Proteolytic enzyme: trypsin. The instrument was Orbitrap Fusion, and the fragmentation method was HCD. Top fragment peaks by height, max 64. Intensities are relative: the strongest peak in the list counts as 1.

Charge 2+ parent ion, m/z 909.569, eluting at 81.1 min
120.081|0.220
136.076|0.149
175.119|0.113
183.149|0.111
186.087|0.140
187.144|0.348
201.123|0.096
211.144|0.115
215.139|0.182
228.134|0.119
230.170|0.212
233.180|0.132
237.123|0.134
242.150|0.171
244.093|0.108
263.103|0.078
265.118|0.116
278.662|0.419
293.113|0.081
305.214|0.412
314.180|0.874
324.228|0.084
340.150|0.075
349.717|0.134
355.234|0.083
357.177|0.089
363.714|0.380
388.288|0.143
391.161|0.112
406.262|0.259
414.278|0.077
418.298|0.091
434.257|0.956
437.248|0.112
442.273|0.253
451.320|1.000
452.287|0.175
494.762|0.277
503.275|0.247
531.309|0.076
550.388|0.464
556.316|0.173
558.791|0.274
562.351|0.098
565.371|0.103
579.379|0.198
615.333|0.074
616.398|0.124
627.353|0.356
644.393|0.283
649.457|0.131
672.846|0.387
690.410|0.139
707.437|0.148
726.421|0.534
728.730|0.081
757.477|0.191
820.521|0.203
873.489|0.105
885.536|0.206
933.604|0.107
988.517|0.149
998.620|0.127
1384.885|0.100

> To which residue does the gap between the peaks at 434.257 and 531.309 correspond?
They sit 97.052 apart, and that matches proline (P) (residue mass 97.053).

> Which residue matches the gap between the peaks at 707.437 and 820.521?
Taking the difference yields 113.084, in agreement with leucine or isoleucine (L/I), residue mass 113.084.

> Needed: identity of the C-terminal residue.
K, that is, lysine.

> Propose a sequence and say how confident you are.
- [TMTpro]-EPILQILQQK[TMTpro]	0.99

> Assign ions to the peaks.
cleaved tag = 305.214 | PIL internal = 324.228 | ILQ internal = 355.234 | a1 = 406.262 | b1 = 434.257 | y1 = 451.320 | PILQ internal = 452.287 | b2 = 531.309 | y2-17 = 562.351 | PILQI internal = 565.371 | y2 = 579.379 | a3 = 616.398 | b3 = 644.393 | y3-17 = 690.410 | y3 = 707.437 | b4 = 757.477 | y4 = 820.521 | b5 = 885.536 | y5 = 933.604 | b6 = 998.620 | y9 = 1384.885

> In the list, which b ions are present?
b1, b2, b3, b4, b5 and b6.